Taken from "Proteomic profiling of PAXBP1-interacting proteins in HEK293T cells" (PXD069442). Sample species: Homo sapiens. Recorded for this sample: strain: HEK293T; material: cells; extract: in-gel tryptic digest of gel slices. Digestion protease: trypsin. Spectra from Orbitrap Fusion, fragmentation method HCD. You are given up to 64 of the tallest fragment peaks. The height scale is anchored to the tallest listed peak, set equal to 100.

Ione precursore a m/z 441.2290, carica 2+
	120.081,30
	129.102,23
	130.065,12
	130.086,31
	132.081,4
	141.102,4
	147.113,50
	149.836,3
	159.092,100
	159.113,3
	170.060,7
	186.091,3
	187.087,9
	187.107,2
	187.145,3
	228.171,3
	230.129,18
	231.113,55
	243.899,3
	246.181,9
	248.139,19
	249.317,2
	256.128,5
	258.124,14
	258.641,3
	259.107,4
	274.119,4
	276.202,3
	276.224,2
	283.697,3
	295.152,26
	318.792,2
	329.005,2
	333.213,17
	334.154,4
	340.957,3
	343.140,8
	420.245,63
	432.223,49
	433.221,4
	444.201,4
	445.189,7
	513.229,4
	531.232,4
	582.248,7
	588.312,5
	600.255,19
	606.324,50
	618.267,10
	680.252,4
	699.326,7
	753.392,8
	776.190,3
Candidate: QFWSSVK
Probability: 99%
Calculated monoisotopic mass: 880.4443 Da
Matched intensity: 73%
Species: Homo sapiens
Precursor neutral mass: 880.443 Da
Residues whose order the peaks leave open: none
Ion assignments:
120.08,immonium F
129.10,y1-H2O
130.09,y1-NH3
147.11,y1
159.09,immonium W
159.11,internal SV-CO
187.11,internal SV
228.17,y2-H2O
246.18,y2
248.14,a2
258.12,b2-H2O
259.11,b2-NH3
274.12,internal WS
295.15,y5-NH3++
333.21,y3
334.15,internal FW
420.25,y4
432.22,p-H2O++
444.20,b3-H2O
445.19,b3-NH3
531.23,b4-H2O
588.31,y5-H2O
606.32,y5
618.27,b5-H2O
753.39,y6